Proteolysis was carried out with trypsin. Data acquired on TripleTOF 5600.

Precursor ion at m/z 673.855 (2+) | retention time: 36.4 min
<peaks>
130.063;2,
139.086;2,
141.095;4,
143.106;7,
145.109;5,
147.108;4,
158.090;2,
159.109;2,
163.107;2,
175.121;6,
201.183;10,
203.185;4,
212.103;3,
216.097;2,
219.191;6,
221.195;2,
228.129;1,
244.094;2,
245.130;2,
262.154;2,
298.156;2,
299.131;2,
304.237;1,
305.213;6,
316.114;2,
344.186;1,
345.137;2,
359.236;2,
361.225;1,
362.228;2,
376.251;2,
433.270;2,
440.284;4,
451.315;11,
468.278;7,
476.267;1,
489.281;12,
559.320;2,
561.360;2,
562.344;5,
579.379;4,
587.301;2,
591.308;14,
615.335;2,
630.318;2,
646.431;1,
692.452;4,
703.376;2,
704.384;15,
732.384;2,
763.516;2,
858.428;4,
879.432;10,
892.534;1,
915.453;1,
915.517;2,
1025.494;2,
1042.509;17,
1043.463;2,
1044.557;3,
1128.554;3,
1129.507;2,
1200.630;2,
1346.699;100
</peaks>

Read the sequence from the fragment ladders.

For precursor m/z 673.855 and charge 2+: neutral mass 1345.695 Da.

y-ion ladder, read starting at the C-terminus, from H2O plus a proton (19.018):
y1 175.121: +156.103 = R
y2 262.154: +87.033 = S
y3 361.225: +99.071 = V
y4 489.281: +128.056 = Q
y ion 879.432: +390.151 = unidentified residues
Step from the last y ion to MH+: 467.27 = Y with the terminal +304.21

b series, read from the N-terminus, beginning at a proton (1.007):
b1 468.278: +467.271 = Y with the terminal +304.21
b2 615.335: +147.057 = F
b4 858.428: +243.093 = a gap (could be D + Q, or E + N, or G + W, in either order)

These singly charged ions give only part of the sequence: [iTRAQ8plex]-YF<243.093>QVSR.

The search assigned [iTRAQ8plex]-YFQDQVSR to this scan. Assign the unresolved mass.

QD accounts for the 243.093 gap (calc. 243.086).
The peptide's calculated mass is 1345.693 Da.

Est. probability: 99%
Fragment assignments:
175.121 → y1
262.154 → y2
361.225 → y3
489.281 → y4
879.432 → y7
468.278 → b1
615.335 → b2
858.428 → b4
158.090 → y1-NH3
245.130 → y2-NH3
440.284 → a1
305.213 → tag ion